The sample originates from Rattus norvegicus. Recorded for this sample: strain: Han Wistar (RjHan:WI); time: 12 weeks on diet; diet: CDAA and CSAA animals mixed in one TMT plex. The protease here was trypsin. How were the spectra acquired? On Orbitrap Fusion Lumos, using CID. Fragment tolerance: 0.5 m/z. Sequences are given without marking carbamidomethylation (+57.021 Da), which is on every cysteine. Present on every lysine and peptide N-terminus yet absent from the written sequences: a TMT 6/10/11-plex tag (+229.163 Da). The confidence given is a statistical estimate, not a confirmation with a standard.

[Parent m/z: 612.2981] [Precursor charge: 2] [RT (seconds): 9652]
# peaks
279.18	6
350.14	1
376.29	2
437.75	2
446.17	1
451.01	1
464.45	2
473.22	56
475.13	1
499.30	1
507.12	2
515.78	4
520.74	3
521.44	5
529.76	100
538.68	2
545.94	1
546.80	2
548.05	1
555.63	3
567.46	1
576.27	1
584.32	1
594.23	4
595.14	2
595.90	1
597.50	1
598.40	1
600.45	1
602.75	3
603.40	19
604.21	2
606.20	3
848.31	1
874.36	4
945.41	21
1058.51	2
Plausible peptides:
1) TDCPGNALF - 99%
Modified residues: only the fixed ones; Chemical formula: C50[13C]4H83N12[15N]O17S; Monoisotopic mass: 1222.5855 Da; Mass error: -3.2 ppm; Share of listed intensity explained: 21%; Cleavages seen: 4 of 8; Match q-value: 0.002; Precursor neutral mass: 1222.582 Da; Residues whose order the peaks leave open: T1-C3, P4-N6
Matched peaks: 279.18 [y2]; 606.20 [b3]; 874.36 [b6]; 945.41 [b7]; 1058.51 [b8]; 603.40 [prec-H2O++]